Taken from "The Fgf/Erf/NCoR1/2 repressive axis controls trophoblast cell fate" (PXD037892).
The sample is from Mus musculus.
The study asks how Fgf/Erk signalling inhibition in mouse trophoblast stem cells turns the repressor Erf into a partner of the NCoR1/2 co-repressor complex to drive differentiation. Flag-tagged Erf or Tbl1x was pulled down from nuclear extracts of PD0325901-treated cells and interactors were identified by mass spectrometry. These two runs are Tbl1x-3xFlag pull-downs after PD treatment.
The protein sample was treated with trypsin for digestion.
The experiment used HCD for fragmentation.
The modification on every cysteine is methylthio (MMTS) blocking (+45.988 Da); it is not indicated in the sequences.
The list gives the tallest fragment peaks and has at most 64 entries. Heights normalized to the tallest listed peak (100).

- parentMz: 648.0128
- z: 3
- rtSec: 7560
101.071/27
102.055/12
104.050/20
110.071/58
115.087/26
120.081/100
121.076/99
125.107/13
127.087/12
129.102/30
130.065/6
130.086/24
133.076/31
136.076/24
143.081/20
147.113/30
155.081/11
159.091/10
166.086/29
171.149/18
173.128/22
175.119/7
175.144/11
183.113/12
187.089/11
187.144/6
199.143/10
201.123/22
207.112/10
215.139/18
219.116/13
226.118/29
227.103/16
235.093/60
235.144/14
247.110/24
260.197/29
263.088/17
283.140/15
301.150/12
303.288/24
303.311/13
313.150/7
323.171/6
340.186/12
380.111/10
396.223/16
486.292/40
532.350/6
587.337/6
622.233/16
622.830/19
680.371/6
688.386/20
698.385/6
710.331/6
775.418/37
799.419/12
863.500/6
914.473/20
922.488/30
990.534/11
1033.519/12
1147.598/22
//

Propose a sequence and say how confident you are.
AAGTLLNGPPQFSTTPEIK, confident, 99%

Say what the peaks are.
- immonium F, 120.081
- y4, 486.292
- y7, 775.418
- y8, 922.488
- y1-H2O, 129.102
- y1, 147.113
- y2, 260.197
- immonium Q, 101.071
- a2, 115.087
- y1-NH3, 130.086
- y10, 1147.598
- y6, 688.386
- b2, 143.081
- y11++, 622.830
- b5-H2O, 396.223
- b4-H2O, 283.140
- PEI internal, 340.186
- y9-NH3, 1033.519
- b4, 301.150
- immonium E, 102.055
- b8, 698.385
- b8-H2O, 680.371
- y5, 587.337
- PPQ internal, 323.171

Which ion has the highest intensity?
mz=120.081; ion=immonium F; description=the immonium ion of phenylalanine

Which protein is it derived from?
CCR4-NOT transcription complex subunit 3 (Cnot3, Q8K0V4), residues 515 to 533.

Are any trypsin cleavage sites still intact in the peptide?
Zero missed sites.